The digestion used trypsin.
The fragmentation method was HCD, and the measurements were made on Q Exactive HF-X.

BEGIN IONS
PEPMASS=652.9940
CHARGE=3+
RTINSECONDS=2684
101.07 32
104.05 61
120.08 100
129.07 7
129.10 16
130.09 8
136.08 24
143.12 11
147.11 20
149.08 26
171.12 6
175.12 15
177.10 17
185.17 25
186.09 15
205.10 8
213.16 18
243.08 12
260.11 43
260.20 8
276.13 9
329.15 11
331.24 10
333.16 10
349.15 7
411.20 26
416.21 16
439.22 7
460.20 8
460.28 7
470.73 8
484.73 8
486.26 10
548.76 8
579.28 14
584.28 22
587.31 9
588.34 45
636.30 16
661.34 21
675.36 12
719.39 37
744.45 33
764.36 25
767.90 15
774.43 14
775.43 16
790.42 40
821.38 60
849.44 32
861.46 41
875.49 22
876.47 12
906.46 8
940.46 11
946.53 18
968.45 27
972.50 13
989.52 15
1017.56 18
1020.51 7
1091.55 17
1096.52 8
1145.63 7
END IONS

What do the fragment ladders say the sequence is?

From precursor m/z 652.9940 and charge 3+, the neutral mass comes to 1955.960 Da.

y series, read from the C-terminus, starting from water plus a proton (19.018):
y1 147.11: +128.09 = K
y2 260.20: +113.09 = L/I
y3 331.24: +71.04 = A
y(n) 588.34: +257.10 = a gap that could be A + W, or C(+57.02) + P, or E + Q
y(n) 719.39: +131.05 = M
y(n) 790.42: +71.03 = A
y(n) 861.46: +71.04 = A
y(n) 989.52: +128.06 = Q
Remainder from the last y ion to MH+: 967.45 = a gap that this step does not resolve

b ladder (N-terminus first), start = proton (1.007):
b(n) 416.21: +415.20 = a gap that this step does not resolve
b(n) 579.28: +163.07 = Y
b(n) 636.30: +57.02 = G
b(n) 764.36: +128.06 = Q
b(n) 821.38: +57.02 = G
b(n) 968.45: +147.07 = F
b(n) 1096.52: +128.07 = Q

Combined: [415.20]YGQGFQAAM[257.10]ALK. These steps give only the mass of each gap. L = Leu or Ile.

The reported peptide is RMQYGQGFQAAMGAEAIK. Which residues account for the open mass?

415.20 Da is RMQ, whose residues add up to 415.200.
257.10 Da is GAE, whose residues add up to 257.101.
The whole peptide comes to 1955.935 Da, against 1955.960 measured.

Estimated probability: 0.99
Fragment ions: imm Q 101.07, imm M 104.05, imm F 120.08, int(GA) 129.07, y_1-H2O 129.10, y_1-NH3 130.09, imm Y 136.08, y_1 147.11, int(GF-CO) 177.10, int(GQ) 186.09, int(GF) 205.10, int(MQ) 260.11, y_2 260.20, int(GAEA) 329.15, y_3 331.24, int(QGF) 333.16, int(QYG) 349.15, b_7++ 411.20, b_3 416.21, b_8++ 484.73, y_10-H2O++ 486.26, b_9++ 548.76, b_4 579.28, b_10++ 584.28, y_6 588.34, b_5 636.30, y_13++ 661.34, y_7 719.39, b_6 764.36, y_8 790.42, b_7 821.38, y_9 861.46, a_8 940.46, b_8 968.45, y_10-NH3 972.50, y_10 989.52, b_9 1096.52